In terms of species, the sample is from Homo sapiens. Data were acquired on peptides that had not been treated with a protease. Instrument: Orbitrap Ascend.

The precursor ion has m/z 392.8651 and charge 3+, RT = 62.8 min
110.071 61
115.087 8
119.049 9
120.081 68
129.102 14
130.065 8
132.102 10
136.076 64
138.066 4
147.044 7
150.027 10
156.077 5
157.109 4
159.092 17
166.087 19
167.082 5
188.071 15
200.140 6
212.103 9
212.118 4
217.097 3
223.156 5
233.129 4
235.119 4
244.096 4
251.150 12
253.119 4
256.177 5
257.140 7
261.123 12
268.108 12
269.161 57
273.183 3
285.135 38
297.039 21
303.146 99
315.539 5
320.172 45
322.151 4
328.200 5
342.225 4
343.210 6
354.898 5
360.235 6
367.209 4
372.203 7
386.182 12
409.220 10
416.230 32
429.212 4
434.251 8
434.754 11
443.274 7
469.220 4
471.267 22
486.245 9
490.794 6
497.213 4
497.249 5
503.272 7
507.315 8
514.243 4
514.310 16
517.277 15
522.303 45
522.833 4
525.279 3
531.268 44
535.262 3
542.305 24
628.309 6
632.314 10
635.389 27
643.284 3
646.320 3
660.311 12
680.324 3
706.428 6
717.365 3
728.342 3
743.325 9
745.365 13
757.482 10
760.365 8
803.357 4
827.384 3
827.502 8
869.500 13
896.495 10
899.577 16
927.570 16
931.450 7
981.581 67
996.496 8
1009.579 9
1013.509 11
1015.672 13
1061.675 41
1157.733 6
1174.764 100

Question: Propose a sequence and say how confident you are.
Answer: YRPNETFHL (confident, 99%)

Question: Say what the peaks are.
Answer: b2-NH3 (303.146); imm. F (120.081); imm. Y (136.076); imm. H (110.071); y2 (269.161); b2 (320.172); b4 (531.268); y3 (416.230); y4 (517.277); int TFH (386.182); b5 (660.311); y2-H2O (251.150); y8 (1013.509); y1 (132.102); a5 (632.314); y6 (760.365); y8-NH3 (996.496); a4 (503.272); y5-H2O (628.309); int RPNE (497.249); b4-NH3 (514.243); y7^2+ (429.212); b5-NH3 (643.284); y5 (646.320)

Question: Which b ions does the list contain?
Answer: b2, b4 and b5.

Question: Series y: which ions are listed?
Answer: y1, y2, y3, y4, y5, y6, y7 and y8.

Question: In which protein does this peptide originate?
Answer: Protein polybromo-1 (PBRM1, Q86U86), residues 999 to 1007.